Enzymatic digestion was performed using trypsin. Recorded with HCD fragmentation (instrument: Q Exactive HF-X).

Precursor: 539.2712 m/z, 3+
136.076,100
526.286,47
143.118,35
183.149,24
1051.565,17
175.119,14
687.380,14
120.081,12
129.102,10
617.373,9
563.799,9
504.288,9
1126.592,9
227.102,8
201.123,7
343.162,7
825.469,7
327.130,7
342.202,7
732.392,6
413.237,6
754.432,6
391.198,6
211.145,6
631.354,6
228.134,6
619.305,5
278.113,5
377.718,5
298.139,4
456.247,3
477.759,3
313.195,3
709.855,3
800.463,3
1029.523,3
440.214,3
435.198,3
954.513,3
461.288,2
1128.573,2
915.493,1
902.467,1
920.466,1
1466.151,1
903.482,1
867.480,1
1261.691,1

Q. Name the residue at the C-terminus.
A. K, that is, lysine.

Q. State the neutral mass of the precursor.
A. First m/z − 1.00728, then × 3: 1614.792 Da.

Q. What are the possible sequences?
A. GIGMMPNDIPEWKK (near certain, 99%)

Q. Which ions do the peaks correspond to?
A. 461.288 [y3]; 687.380 [y5]; 800.463 [y6]; 915.493 [y7]; 1029.523 [y8]; 1126.592 [y9]; 563.799 [y9++]; 228.134 [b3]; 129.102 [y1-H2O]; 143.118 [a2]
Likely co-fragmented peptide: IIDINYYPIPEAHLSNKR [z=4] - 175.119 [y1]; 342.202 [b3]; 504.288 [y4]; 617.373 [y5]; 732.392 [b6]; 754.432 [y6]; 825.469 [y7]; 954.513 [y8]; 1051.565 [y9]